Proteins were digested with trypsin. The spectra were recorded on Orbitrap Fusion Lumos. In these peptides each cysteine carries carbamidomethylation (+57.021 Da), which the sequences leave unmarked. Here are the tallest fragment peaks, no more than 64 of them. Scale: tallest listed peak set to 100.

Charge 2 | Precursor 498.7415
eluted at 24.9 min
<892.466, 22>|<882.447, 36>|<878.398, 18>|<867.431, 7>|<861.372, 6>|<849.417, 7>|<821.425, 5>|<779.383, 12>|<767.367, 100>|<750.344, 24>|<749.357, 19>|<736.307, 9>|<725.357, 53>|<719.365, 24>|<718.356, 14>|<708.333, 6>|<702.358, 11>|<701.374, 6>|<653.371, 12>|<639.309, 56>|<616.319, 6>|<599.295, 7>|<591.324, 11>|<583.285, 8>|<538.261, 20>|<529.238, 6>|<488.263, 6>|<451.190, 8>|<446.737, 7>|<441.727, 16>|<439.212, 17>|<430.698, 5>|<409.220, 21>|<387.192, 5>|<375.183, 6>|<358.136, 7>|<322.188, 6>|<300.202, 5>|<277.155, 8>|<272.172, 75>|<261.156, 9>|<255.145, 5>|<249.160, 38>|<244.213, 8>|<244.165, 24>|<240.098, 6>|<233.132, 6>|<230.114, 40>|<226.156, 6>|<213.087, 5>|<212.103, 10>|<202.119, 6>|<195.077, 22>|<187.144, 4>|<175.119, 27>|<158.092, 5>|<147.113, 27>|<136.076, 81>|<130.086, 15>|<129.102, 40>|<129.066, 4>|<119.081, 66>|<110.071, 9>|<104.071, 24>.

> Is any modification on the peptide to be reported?
None to report.

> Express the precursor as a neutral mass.
Result 995.468 Da; calc: (m/z − 1.00728) × 2.

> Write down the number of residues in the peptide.
It contains 8 residues.

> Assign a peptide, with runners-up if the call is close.
TQQTESFR
Estimated confidence: 0.99

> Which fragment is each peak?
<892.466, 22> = ?|<882.447, 36> = ?|<878.398, 18> = y7-NH3|<867.431, 7> = ?|<861.372, 6> = ?|<849.417, 7> = ?|<821.425, 5> = ?|<779.383, 12> = ?|<767.367, 100> = y6|<750.344, 24> = y6-NH3|<749.357, 19> = y6-H2O|<736.307, 9> = ?|<725.357, 53> = ?|<719.365, 24> = ?|<718.356, 14> = ?|<708.333, 6> = ?|<702.358, 11> = ?|<701.374, 6> = ?|<653.371, 12> = ?|<639.309, 56> = y5|<616.319, 6> = ?|<599.295, 7> = ?|<591.324, 11> = ?|<583.285, 8> = ?|<538.261, 20> = y4|<529.238, 6> = ?|<488.263, 6> = ?|<451.190, 8> = ?|<446.737, 7> = ?|<441.727, 16> = ?|<439.212, 17> = y7-H2O^2|<430.698, 5> = ?|<409.220, 21> = y3|<387.192, 5> = ?|<375.183, 6> = y6-H2O^2|<358.136, 7> = ?|<322.188, 6> = y2|<300.202, 5> = ?|<277.155, 8> = ?|<272.172, 75> = ?|<261.156, 9> = ?|<255.145, 5> = ?|<249.160, 38> = ?|<244.213, 8> = ?|<244.165, 24> = ?|<240.098, 6> = ?|<233.132, 6> = ?|<230.114, 40> = b2|<226.156, 6> = ?|<213.087, 5> = b2-NH3|<212.103, 10> = b2-H2O|<202.119, 6> = a2|<195.077, 22> = ?|<187.144, 4> = ?|<175.119, 27> = y1|<158.092, 5> = y1-NH3|<147.113, 27> = ?|<136.076, 81> = ?|<130.086, 15> = ?|<129.102, 40> = ?|<129.066, 4> = ?|<119.081, 66> = ?|<110.071, 9> = ?|<104.071, 24> = ?.

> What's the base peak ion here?
m/z 767.367: y6, the last 6 residues (QTESFR), charge 1+.

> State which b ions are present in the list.
b2.